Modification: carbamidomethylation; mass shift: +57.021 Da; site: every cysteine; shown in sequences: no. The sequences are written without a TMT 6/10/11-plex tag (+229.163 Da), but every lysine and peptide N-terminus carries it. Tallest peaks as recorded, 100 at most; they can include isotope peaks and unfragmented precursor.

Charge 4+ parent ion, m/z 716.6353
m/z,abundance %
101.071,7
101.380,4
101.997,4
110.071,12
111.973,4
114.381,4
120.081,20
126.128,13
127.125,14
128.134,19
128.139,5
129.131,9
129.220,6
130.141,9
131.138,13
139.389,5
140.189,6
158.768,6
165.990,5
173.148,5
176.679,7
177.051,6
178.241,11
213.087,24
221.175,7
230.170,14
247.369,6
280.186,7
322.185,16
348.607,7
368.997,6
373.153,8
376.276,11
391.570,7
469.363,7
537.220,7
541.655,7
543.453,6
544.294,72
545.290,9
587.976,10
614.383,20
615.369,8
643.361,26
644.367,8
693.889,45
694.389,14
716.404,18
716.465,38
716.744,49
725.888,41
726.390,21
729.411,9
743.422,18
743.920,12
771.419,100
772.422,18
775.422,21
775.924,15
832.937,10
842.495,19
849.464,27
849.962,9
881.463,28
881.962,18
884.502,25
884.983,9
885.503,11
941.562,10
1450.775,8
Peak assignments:
376.276	y1 +K
614.383	y3 +HT
729.411	y4 +D
842.495	y5 +I
941.562	y6 +V
1450.775	y10
725.888	y10++
775.422	y11++ +V
832.937	y12++ +D
881.463	y13++ +P
587.976	y13+++
544.294	b4
643.361	b5 +V
771.419	b6 +Q
884.502	b7 +I
693.889	y10-CH4SO++
849.464	y13-CH4SO++
615.369	a5
743.422	a6
213.087	internal PD
373.153	internal PQM(ox)
101.071	Q immonium
110.071	H immonium
120.081	F immonium
230.170	whole tag
126.128	tag reporter
127.125	tag reporter
128.134	tag reporter
128.139	tag reporter
129.131	tag reporter
130.141	tag reporter
131.138	tag reporter
644.367	b5 M+1
694.389	y10-CH4SO++ M+1
726.390	y10++ M+1
772.422	b6 M+1
775.924	y11++ M+1
849.962	y13-CH4SO++ M+1
881.962	y13++ M+1
885.503	b7 M+1
Interpretation: GGAEVQIFAPDVPQM(ox)HVIDHTK, 99%
Formula: C122[13C]8H205N31[15N]2O37S; Theoretical neutral mass: 2862.5104 Da; Cleavages seen: 13 of 21; Observed mass: 2862.512 Da; Order not shown by the fragments: G1-E4, F8-A9, P13-H16, H20-T21

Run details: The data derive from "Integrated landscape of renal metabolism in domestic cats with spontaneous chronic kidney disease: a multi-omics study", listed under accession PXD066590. This one is from Felis catus. Proteolytic enzyme: trypsin. Spectra were acquired on Orbitrap Fusion Lumos.